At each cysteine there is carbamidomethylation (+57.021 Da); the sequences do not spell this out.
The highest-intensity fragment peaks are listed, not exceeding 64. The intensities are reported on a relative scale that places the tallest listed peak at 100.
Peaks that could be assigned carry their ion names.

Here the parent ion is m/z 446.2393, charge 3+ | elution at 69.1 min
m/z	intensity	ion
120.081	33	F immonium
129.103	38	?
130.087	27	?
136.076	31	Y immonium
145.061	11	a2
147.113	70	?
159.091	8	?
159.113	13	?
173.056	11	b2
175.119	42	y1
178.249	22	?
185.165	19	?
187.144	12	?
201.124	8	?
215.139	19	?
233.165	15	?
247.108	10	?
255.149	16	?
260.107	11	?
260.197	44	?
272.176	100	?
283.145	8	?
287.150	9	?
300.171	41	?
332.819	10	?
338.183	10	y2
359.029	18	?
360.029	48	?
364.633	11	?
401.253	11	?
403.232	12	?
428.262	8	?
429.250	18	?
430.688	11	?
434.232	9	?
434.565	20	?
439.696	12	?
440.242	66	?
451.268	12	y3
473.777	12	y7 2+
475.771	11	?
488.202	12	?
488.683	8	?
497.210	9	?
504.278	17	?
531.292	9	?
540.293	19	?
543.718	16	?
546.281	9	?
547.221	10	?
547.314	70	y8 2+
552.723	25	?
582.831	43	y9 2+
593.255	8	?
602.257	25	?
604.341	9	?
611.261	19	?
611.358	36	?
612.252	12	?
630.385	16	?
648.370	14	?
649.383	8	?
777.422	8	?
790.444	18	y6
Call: DGAFRPELLYR (99%)
Modified residues: none | Theoretical neutral mass: 1335.6935 Da | Bonds covered: 7 of 10 | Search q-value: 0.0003 | Precursor neutral mass: 1335.696 Da | Order taken from the database: D1-G2, P6-L8

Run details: Taxon: Moorella thermoacetica ATCC 39073. Experimental condition: strain: ATCC 39073. Proteolysis: trypsin. For these measurements the instrument was Orbitrap Fusion Lumos and fragmentation was done by HCD.